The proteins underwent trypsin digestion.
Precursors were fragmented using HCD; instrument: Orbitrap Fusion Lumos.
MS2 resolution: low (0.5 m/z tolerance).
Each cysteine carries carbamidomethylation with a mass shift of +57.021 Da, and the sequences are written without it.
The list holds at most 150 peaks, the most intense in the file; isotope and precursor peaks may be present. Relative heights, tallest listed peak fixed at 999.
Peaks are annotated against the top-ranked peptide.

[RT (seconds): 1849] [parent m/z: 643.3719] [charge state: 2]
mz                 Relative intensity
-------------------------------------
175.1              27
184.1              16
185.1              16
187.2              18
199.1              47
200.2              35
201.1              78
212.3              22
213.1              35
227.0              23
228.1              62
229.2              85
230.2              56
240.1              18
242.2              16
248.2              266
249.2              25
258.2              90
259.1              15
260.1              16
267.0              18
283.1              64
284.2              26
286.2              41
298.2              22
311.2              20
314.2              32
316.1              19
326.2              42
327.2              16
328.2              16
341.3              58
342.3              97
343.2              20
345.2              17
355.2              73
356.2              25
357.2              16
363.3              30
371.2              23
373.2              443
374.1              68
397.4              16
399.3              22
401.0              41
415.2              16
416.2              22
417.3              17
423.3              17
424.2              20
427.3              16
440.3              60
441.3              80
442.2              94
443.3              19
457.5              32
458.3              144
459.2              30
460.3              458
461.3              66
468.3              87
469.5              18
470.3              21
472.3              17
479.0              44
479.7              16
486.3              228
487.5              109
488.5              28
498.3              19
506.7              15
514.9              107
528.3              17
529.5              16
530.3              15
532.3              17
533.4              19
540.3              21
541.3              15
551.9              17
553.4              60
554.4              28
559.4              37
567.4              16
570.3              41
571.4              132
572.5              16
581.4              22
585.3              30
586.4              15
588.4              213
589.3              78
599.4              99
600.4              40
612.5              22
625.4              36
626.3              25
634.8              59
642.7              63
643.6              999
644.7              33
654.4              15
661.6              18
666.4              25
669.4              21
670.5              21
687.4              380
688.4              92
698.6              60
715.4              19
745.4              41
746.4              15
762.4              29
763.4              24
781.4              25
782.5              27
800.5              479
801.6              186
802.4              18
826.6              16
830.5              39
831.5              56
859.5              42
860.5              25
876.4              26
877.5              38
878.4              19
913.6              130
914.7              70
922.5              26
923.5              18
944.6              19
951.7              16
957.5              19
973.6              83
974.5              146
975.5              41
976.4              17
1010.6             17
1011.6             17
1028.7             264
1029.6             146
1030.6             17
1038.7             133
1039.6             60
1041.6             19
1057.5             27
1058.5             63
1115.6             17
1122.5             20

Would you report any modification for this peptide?
No modifications to list.

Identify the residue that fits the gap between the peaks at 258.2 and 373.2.
The spacing comes out at 115.0. That corresponds to aspartate (D), residue mass 115.0.

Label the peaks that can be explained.
248.2,y2 +TK
363.3,y3 +D
460.3,y4 +P
588.4,y5 +K
687.4,y6 +V
800.5,y7 +I
401.0,y7(2+)
913.6,y8 +I
1028.7,y9 +D
514.9,y9(2+)
258.2,b3 +SGI
373.2,b4 +D
486.3,b5 +I
599.4,b6 +I
698.6,b7 +V
826.6,b8 +K
1038.7,b10 +PD
442.2,y4-18
669.4,y6-18
782.5,y7-18
240.1,b3-18
355.2,b4-18
468.3,b5-18
581.4,b6-18
458.3,a5
374.1,b4 isotope
461.3,y4 isotope
589.3,y5 isotope
600.4,b6 isotope
688.4,y6 isotope
801.6,y7 isotope
914.7,y8 isotope
1029.6,y9 isotope
1039.6,b10 isotope

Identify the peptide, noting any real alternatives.
SGIDIIVKPDTK
Match probability: 0.99
Also possible: none

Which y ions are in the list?
y2, y3, y4, y5, y6, y7, y8 and y9.

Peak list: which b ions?
b3, b4, b5, b6, b7, b8 and b10.

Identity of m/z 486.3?
The peak at m/z 486.3 belongs to b5, i.e. the first 5 residues (SGIDI), charge 1+.